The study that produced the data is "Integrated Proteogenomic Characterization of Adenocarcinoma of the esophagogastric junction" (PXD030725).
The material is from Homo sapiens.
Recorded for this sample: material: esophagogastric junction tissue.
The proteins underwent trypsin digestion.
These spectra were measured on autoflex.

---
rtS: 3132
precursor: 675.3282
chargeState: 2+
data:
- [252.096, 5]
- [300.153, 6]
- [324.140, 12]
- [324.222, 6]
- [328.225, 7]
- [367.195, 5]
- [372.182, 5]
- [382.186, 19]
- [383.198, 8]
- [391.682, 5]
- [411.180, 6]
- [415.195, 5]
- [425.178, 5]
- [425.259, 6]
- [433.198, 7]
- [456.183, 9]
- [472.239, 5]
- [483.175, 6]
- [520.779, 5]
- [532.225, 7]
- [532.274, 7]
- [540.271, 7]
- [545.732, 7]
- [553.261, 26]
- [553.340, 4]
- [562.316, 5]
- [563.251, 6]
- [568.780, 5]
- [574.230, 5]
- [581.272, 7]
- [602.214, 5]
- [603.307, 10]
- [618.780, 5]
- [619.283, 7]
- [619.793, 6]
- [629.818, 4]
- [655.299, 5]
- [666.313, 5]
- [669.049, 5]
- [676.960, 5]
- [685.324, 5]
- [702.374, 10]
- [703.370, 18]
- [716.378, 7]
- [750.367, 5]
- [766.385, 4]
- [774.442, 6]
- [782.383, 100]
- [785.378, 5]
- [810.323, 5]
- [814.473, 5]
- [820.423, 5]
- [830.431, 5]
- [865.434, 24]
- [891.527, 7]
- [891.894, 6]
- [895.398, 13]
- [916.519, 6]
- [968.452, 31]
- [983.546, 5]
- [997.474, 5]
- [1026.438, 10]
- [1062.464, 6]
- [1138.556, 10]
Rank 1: LMHWPYAFER
How sure: 0.99
Mods: none
Formula: C65H88N16O14S
Calculated monoisotopic mass: 1348.6387 Da
Matched intensity: 34%
Bond coverage: 5 of 9
Species: Homo sapiens
Cleavage: one end was not made by the enzyme
Ion assignments: b3 = 382.186, y8++ = 553.261, y9++ = 618.780, y9++ 13C = 619.283, p-H2O++ = 666.313, y5 = 685.324, y6 = 782.383, y7 = 968.452